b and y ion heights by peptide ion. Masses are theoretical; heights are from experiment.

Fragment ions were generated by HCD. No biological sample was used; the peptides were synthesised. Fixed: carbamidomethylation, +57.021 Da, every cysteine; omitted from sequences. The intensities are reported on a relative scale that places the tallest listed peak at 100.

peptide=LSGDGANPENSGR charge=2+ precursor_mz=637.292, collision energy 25
[201.123, 21] b2+,[373.172, 15] b4+,[501.230, 13] b6+,
[537.234, 23] y11++,[580.750, 21] y12++,[615.273, 32] b7+,
[659.311, 100] y6+,[773.354, 42] y7+,[844.391, 17] y8+,
[901.412, 21] y9+,[1073.461, 19] y11+

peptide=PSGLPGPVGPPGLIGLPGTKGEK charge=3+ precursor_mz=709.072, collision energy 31
[147.113, 3] y1+,[185.092, 4] b2+,[242.114, 28] b3+,
[276.155, 1] y2+,[333.177, 4] y3+,[355.198, 38] b4+,
[358.701, 24] y7++,[415.243, 2] y8++,[443.753, 4] y9++,
[452.250, 3] b5+,[461.272, 2] y4+,[500.295, 4] y10++,
[509.272, 7] b6+,[556.837, 1] y11++,[562.320, 2] y5+,
[606.325, 1] b7+,[619.341, 5] y6+,[633.874, 1] y13++,
[682.401, 16] y14++,[705.393, 10] b8+,[710.912, 7] y15++,
[716.394, 72] y7+,[762.414, 15] b9+,[808.972, 7] y17++,
[829.478, 4] y8+,[837.483, 5] y18++,[859.467, 2] b10+,
[886.009, 65] y19++,[886.499, 100] y9+,[942.551, 6] y20++,
[971.062, 1] y21++,[999.583, 11] y10+,[1013.541, 15] b12+,
[1112.667, 1] y11+,[1126.625, 17] b13+,[1169.689, 3] y12+,
[1266.742, 7] y13+,[1296.731, 6] b15+,[1363.794, 4] y14+,
[1409.815, 2] b16+,[1420.816, 4] y15+

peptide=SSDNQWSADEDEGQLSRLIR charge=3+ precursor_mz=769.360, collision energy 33
[175.071, 7] b2+,[175.119, 17] y1+,[288.203, 2] y2+,
[290.098, 4] b3+,[401.287, 2] y3+,[404.141, 10] b4+,
[471.796, 10] y8++,[532.200, 10] b5+,[536.317, 30] y9++,
[593.831, 6] y10++,[658.352, 27] y11++,[715.865, 22] y12++,
[718.279, 3] b6+,[751.384, 31] y13++,[794.900, 100] y14++,
[887.940, 70] y15++,[942.584, 1] y8+,[951.969, 9] y16++,
[1008.990, 7] y17++,[1066.504, 5] y18++

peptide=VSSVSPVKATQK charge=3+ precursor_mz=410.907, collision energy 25
[147.113, 6] y1+,[187.108, 14] b2+,[274.140, 3] b3+,
[386.240, 7] y7++,[429.756, 22] y8++,[447.256, 1] y4+,
[479.290, 7] y9++,[522.806, 48] y10++,[566.322, 100] y11++,
[575.351, 2] y5+,[771.472, 12] y7+,[858.504, 10] y8+

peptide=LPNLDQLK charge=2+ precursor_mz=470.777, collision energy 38
[147.113, 51] y1+,[211.144, 25] b2+,[260.197, 19] y2+,
[325.187, 22] b3+,[388.255, 15] y3+,[414.235, 68] y7++,
[503.282, 33] y4+,[616.366, 48] y5+,[681.357, 9] b6+,
[730.409, 100] y6+,[827.462, 39] y7+

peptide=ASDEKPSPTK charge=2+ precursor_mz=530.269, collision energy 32
[147.113, 67] y1+,[159.076, 26] b2+,[248.160, 9] y2+,
[274.103, 18] b3+,[345.213, 35] y3+,[393.721, 27] y7++,
[403.146, 22] b4+,[432.245, 11] y4+,[451.235, 27] y8++,
[494.751, 83] y9++,[529.298, 100] y5+,[531.241, 4] b5+,
[657.393, 29] y6+,[715.326, 11] b7+,[786.436, 22] y7+,
[901.463, 49] y8+,[913.426, 26] b9+,[988.495, 13] y9+

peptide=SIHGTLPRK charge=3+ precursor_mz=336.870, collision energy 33
[147.113, 7] y1+,[200.637, 9] y3++,[201.123, 3] b2+,
[303.214, 9] y2+,[336.214, 3] y6++,[338.182, 14] b3+,
[395.204, 13] b4+,[400.267, 100] y3+,[404.743, 20] y7++,
[496.251, 10] b5+,[513.351, 11] y4+,[614.398, 10] y5+,
[671.420, 52] y6+

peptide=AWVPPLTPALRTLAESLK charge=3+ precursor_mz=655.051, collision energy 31
[147.113, 3] y1+,[258.124, 58] b2+,[260.197, 1] y2+,
[347.229, 3] y3+,[357.192, 6] b3+,[454.245, 1] b4+,
[476.271, 1] y4+,[547.309, 1] y5+,[599.861, 3] y11++,
[650.385, 3] y12++,[660.393, 1] y6+,[664.382, 1] b6+,
[706.927, 4] y13++,[755.454, 31] y14++,[761.440, 1] y7+,
[803.980, 100] y15++,[853.514, 9] y16++,[1198.715, 5] y11+,
[1299.763, 1] y12+,[1412.847, 1] y13+,[1509.900, 1] y14+